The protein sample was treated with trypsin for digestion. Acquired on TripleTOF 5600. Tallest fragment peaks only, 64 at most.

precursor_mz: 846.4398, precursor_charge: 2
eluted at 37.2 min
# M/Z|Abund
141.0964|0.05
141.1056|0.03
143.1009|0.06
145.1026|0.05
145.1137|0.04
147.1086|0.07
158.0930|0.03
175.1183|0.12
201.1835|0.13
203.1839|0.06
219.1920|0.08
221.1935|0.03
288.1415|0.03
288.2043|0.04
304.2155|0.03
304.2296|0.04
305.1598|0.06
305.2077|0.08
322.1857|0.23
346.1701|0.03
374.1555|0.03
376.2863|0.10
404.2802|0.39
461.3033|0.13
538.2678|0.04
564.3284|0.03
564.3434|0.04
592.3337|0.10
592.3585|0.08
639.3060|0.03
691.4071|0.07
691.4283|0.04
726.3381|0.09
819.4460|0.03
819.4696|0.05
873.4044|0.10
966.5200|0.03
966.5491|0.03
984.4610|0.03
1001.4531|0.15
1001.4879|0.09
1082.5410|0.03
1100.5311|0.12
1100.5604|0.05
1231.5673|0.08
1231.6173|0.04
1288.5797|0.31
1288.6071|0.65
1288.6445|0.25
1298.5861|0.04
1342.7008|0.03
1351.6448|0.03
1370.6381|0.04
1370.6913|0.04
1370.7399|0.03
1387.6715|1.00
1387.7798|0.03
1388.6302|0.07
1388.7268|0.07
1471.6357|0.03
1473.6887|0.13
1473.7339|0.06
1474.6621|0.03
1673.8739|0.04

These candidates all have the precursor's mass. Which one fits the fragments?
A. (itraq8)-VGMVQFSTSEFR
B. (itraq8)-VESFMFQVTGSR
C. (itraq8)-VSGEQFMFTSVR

Option: A; peptide: (itraq8)-VGMVQFSTSEFR.

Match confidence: 99%
Ions assigned:
m/z 175.1183: y(1)
m/z 322.1857: y(2)
m/z 538.2678: y(4)
m/z 639.3060: y(5)
m/z 726.3381: y(6)
m/z 873.4044: y(7)
m/z 1001.4531: y(8)
m/z 1100.5311: y(9)
m/z 1231.5673: y(10)
m/z 1288.6071: y(11)
m/z 404.2802: b(1)
m/z 461.3033: b(2)
m/z 592.3337: b(3)
m/z 691.4071: b(4)
m/z 819.4696: b(5)
m/z 966.5491: b(6)
m/z 1370.6913: b(10)
m/z 158.0930: y(1)-NH3
m/z 305.1598: y(2)-NH3
m/z 1082.5410: y(9)-H2O
m/z 376.2863: a(1)
m/z 564.3434: a(3)